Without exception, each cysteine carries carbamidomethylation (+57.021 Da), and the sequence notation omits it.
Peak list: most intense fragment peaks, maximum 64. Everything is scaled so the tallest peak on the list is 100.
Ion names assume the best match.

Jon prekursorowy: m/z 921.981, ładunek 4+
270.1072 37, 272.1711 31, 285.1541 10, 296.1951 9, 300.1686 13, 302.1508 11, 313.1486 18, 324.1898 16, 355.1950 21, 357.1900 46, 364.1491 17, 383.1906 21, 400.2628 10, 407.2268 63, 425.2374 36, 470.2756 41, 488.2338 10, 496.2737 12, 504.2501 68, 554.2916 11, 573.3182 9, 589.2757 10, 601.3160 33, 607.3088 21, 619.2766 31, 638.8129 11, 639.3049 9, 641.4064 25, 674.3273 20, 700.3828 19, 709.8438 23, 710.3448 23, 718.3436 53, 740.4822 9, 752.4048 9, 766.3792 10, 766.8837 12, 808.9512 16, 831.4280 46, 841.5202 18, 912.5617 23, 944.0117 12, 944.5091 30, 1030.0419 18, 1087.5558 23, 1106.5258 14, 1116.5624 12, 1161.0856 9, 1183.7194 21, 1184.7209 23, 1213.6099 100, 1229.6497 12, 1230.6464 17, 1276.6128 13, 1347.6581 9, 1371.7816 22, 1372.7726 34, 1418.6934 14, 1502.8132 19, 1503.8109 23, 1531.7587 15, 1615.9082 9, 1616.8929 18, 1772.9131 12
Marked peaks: [(504.2501, "y5+"), (619.2766, "y6+"), (718.3436, "y7+"), (831.4280, "y8+"), (944.5091, "y9+"), (1116.5624, "y11+"), (1213.6099, "y12+"), (607.3088, "y12++"), (357.1900, "b3+"), (470.2756, "b4+"), (601.3160, "b5+"), (700.3828, "b6+"), (573.3182, "a5+"), (270.1072, "internal-PGD"), (313.1486, "internal-PSGA"), (383.1906, "internal-PGDI"), (496.2737, "internal-PGDII")]
Putative peptide: AVWIMVPSGAPTEETVHAVAALLQPGDIIVDGGNTR
Reliability: 0.90
Chemical formula: C163H262N44O51S
Monoisotopic mass: 3683.8981 Da
Explained intensity: 42%
Bond coverage: 11 of 35
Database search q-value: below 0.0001
Protein match: 6-phosphogluconate dehydrogenase (Decarboxylating) (gnd, A0A0K2GAZ1)
Species: Nitrospira moscoviensis
Precursor neutral mass: 3683.895 Da
Residues the ladder does not order: A1-W3, P7-Q24, G26-D27, G32-R36

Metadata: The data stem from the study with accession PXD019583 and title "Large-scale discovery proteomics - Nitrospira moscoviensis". The biological source of the sample is Nitrospira moscoviensis. Conditions of this sample: run type: fraction series; strain: M-1; genome: NZ_CP011801.1; material: cells; medium: NOB mineral salts medium with nitrite; setting: membrane bioreactor, steady state; extract: soluble protein fraction, high pH reversed-phase fractionated; fraction: high pH fraction 8. Peptides were generated by digestion with trypsin. Instrument = Q Exactive.